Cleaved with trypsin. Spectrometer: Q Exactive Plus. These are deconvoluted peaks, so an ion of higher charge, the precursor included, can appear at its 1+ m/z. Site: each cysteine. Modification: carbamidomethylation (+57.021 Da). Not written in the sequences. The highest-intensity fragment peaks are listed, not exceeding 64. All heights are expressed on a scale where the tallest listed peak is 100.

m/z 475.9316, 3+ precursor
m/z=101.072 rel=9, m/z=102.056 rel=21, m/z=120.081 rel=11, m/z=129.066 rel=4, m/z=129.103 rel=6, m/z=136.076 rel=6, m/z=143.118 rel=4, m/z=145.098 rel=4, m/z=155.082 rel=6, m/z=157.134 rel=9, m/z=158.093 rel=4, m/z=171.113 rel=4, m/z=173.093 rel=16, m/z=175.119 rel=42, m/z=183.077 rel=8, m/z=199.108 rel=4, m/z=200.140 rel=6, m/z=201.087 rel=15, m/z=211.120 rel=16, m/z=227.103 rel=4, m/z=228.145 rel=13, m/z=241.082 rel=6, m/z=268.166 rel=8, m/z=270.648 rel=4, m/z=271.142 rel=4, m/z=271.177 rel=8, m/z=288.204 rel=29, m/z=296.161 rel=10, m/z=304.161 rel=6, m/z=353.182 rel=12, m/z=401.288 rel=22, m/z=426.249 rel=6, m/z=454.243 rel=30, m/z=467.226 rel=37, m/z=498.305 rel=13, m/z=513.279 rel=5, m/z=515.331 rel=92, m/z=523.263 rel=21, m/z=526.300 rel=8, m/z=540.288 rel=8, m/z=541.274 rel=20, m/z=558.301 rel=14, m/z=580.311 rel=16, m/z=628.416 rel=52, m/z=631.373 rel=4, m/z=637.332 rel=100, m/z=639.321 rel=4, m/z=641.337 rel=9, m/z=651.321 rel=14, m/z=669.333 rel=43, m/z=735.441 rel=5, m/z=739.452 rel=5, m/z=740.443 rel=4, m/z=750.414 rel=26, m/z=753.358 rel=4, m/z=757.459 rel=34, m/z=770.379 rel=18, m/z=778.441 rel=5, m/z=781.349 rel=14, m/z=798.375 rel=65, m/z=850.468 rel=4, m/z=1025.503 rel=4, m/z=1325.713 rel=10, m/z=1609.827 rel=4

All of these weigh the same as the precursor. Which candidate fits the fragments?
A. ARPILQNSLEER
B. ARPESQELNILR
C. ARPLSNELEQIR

Answer: B, ARPESQELNILR. Per candidate, the matched b and y ions number 3 for A, 13 for B and 3 for C.

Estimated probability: 0.99
Assigned peaks: {"Imm-Q": 101.072, "Imm-E": 102.056, "y1-NH3": 158.093, "y1": 175.119, "internal-PE-CO": 199.108, "b2-NH3": 211.120, "internal-PE": 227.103, "b2": 228.145, "b5 2+": 271.142, "y2-NH3": 271.177, "y2": 288.204, "y3": 401.288, "a4": 426.249, "b4": 454.243, "y4-NH3": 498.305, "a5": 513.279, "y4": 515.331, "b5-H2O": 523.263, "b5": 541.274, "y5": 628.416, "a6": 641.337, "b6-H2O": 651.321, "b6": 669.333, "y6-H2O": 739.452, "y6": 757.459, "a7": 770.379, "b7-NH3": 781.349, "b7": 798.375, "b9": 1025.503}